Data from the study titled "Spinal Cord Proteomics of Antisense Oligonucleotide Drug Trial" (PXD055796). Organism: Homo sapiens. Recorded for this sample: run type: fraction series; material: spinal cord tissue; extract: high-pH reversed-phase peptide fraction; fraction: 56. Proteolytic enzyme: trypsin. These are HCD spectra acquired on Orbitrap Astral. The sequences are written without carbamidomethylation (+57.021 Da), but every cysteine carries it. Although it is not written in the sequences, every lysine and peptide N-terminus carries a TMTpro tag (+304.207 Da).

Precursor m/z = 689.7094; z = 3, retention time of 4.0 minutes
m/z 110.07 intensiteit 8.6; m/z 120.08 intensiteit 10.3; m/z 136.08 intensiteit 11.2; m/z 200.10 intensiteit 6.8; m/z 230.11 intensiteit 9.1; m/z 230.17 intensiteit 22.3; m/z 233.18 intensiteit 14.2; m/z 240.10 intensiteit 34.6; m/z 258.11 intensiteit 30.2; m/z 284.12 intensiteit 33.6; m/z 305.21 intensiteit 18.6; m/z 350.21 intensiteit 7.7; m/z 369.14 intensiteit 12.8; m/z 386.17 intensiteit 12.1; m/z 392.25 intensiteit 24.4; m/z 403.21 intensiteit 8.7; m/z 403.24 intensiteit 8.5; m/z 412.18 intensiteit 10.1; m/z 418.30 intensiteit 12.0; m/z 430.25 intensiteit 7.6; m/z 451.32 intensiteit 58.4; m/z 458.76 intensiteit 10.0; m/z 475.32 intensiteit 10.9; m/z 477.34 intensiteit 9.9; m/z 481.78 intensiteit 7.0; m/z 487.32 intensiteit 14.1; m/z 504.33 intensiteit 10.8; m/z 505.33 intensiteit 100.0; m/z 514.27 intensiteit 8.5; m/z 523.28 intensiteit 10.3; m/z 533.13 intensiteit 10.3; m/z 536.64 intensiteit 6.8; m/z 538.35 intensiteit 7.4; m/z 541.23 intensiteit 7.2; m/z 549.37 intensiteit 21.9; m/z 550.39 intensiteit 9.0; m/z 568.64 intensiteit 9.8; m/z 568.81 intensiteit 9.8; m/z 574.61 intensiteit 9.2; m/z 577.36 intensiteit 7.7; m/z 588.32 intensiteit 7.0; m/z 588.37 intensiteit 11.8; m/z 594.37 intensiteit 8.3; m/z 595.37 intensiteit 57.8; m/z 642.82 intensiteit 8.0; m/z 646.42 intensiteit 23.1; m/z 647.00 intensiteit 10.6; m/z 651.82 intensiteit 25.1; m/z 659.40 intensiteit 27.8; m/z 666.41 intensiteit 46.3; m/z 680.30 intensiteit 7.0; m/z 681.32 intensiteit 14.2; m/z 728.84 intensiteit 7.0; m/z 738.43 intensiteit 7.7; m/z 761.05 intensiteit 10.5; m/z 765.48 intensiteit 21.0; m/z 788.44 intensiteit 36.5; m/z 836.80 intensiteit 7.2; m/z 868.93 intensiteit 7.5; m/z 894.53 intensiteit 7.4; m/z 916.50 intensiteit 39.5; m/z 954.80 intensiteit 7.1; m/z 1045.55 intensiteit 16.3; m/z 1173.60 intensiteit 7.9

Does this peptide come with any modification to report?
No, there is none to report.

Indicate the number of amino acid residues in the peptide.
14 amino acid residues.

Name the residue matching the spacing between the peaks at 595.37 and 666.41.
Spacing 71.04 -> alanine (A), residue mass 71.04.

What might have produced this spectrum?
SLPGEQEQEVAGSK (confident)

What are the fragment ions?
int. EQ-CO 230.11 | int. EQ-H2O 240.10 | int. EQ 258.11 | int. PGE 284.12 | tag ion 305.21 | int. QEQ 386.17 | b1 392.25 | int. PGEQ 412.18 | y1 451.32 | a2 477.34 | b2-H2O 487.32 | b2 505.33 | y2 538.35 | int. PGEQE 541.23 | y3-H2O 577.36 | y3 595.37 | b4 659.40 | y4 666.41 | y5 765.48 | b5 788.44 | y6 894.53 | b6 916.50 | b7 1045.55 | b8 1173.60

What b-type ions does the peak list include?
b1, b2, b4, b5, b6, b7 and b8.

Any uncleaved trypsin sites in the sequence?
It has none.